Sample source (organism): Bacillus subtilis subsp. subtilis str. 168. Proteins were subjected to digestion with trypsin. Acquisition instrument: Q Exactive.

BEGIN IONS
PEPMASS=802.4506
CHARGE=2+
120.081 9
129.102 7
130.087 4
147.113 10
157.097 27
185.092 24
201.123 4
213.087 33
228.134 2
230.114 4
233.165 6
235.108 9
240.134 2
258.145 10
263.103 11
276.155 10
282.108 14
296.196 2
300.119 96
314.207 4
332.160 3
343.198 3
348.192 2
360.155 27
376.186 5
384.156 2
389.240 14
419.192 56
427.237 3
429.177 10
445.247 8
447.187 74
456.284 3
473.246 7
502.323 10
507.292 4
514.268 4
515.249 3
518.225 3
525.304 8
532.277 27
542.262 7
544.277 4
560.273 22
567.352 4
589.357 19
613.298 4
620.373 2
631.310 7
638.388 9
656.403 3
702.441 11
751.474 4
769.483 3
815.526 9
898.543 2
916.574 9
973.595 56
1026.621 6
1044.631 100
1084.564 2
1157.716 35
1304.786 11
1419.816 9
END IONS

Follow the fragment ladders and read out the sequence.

Precursor record: m/z 802.4506 | charge 2+ | neutral mass 1602.887 Da.

y ladder, starting at 19.018 for water plus a proton, read from the C-terminus:
y1 147.113: +128.095 = K
y2 276.155: +129.042 = E
y3 389.240: +113.085 = L/I
y4 502.323: +113.083 = L/I
y5 589.357: +87.034 = S
y6 702.441: +113.084 = L/I
y7 815.526: +113.085 = L/I
y8 916.574: +101.048 = T
y9 973.595: +57.021 = G
y10 1044.631: +71.036 = A
y11 1157.716: +113.085 = L/I
y12 1304.786: +147.070 = F
y13 1419.816: +115.030 = D
Between the last y ion and the whole peptide (MH+): 184.08 = tentatively P + S, order unknown

Stepping through the b ions from the N-terminus, beginning from a proton (1.007):
b2 185.092: +184.085 = tentatively P + S, order unknown
b3 300.119: +115.027 = D
b4 447.187: +147.068 = F
b5 560.273: +113.086 = L/I
b6 631.310: +71.037 = A

The steps fix [gap 184.085]DFLAGTLLSLLEK, where a mass stands for residues that they leave open. L stands for leucine or isoleucine, which have the same mass.

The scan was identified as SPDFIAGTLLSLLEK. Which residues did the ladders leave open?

Gap 184.085 -> SP (184.085)
Whole peptide: calculated 1602.887 Da, measured 1602.887.

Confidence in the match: near certain
Labelled peaks: 120.081 (immonium F), 129.102 (y1-H2O), 130.087 (y1-NH3), 147.113 (y1), 157.097 (a2), 185.092 (b2), 201.123 (LS internal), 213.087 (PD internal), 230.114 (AGT internal), 235.108 (DF-CO internal), 258.145 (y2-H2O), 263.103 (DF internal), 276.155 (y2), 282.108 (b3-H2O), 296.196 (LLS-H2O internal), 300.119 (b3), 314.207 (LLS internal), 343.198 (IAGT internal), 360.155 (PDF internal), 376.186 (DFI internal), 389.240 (y3), 419.192 (a4), 429.177 (b4-H2O), 447.187 (b4), 502.323 (y4), 532.277 (a5), 542.262 (b5-H2O), 544.277 (PDFIA internal), 560.273 (b5), 589.357 (y5), 613.298 (b6-H2O), 631.310 (b6), 702.441 (y6), 815.526 (y7), 916.574 (y8), 973.595 (y9), 1026.621 (y10-H2O), 1044.631 (y10), 1084.564 (b11-H2O), 1157.716 (y11), 1304.786 (y12), 1419.816 (y13)